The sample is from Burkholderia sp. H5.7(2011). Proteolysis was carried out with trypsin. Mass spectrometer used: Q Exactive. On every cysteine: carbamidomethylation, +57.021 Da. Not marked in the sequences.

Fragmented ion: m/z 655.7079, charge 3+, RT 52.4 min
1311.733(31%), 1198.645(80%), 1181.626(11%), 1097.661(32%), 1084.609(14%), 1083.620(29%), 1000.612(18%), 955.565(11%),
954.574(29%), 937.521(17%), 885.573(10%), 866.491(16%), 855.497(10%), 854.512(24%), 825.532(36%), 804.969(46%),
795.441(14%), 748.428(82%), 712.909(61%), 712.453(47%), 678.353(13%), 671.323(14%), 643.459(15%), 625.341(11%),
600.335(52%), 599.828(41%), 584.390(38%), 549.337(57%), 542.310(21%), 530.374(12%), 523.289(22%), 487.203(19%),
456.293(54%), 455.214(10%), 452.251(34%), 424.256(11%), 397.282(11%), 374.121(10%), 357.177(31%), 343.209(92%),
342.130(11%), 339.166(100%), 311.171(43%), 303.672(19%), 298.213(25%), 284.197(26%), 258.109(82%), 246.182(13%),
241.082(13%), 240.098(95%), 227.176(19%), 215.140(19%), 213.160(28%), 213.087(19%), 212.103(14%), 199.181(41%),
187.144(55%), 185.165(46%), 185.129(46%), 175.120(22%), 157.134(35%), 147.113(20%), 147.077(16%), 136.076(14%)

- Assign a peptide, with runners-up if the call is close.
  EQVLALIDEEIQKLPAR
Match probability: 99%
Competing matches: none found

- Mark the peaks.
  int(LA-28): 157.134
y1: 175.120
int(LA): 185.129
int(VL-28): 185.165
int(LI-28): 199.181
int(VL): 213.160
int(LI): 227.176
b2-18: 240.098
b2-17: 241.082
b2: 258.109
int(VLA): 284.197
int(LAL): 298.213
b3-18: 339.166
y3: 343.209
b3: 357.177
int(DEE): 374.121
int(VLAL): 397.282
b4-18: 452.251
y4: 456.293
int(IDEE): 487.203
b5-18: 523.289
y9^2+: 542.310
y5: 584.390
y10^2+: 599.828
y10^2+ isotope: 600.335
y6: 712.453
y12^2+: 712.909
y13^2+: 748.428
y14^2+: 804.969
y7: 825.532
y15^2+: 854.512
y8: 954.574
y9: 1083.620
y10-17: 1181.626
y10: 1198.645
y11: 1311.733

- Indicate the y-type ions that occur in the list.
  y1, y3, y4, y5, y6, y7, y8, y9, y10, y11, y12, y13, y14 and y15.

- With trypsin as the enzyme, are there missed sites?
  Cleavage did not occur after K13; the total is 1.

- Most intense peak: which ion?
  Peak at m/z 339.166, assigned b3-18: the first 3 residues (EQV), charge 1+ after loss of water.